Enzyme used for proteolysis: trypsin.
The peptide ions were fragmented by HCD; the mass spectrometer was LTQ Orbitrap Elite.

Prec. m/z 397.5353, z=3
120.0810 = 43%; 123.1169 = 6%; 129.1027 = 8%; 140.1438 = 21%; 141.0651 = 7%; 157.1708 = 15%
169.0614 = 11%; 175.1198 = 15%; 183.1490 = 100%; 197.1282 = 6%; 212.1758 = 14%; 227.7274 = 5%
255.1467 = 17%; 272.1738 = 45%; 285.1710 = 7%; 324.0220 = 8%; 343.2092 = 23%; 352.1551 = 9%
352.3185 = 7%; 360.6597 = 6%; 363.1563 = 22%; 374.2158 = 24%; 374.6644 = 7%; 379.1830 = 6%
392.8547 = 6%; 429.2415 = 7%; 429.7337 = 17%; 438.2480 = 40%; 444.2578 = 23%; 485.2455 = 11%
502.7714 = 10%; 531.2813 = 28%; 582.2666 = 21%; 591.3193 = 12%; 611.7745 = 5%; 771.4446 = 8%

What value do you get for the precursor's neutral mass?
1189.584 Da, from (m/z − 1.00728) × 3.

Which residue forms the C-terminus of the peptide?
Arginine (R).

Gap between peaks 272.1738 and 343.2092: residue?
Between the peaks lies a gap of 71.0354, matching alanine (A), for which the residue mass is 71.0371.

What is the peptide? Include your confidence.
EGEQRFTAPR (99%)

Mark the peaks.
272.1738 [y2] | 120.0810 [F immonium] | 438.2480 [y7^2] | 531.2813 [y9^2] | 374.2158 [y6^2] | 343.2092 [y3] | 444.2578 [y4] | 582.2666 [b5-18] | 429.7337 [y7-17^2] | 255.1467 [y2-17] | 175.1198 [y1] | 591.3193 [y5] | 169.0614 [b2-18] | 502.7714 [y8^2] | 285.1710 [internal-QR] | 429.2415 [y7-18^2]

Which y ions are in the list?
y1, y2, y3, y4, y5, y6, y7, y8 and y9.

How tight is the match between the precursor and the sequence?
The deviation from the calculated m/z of 397.5353 is +0.1 ppm.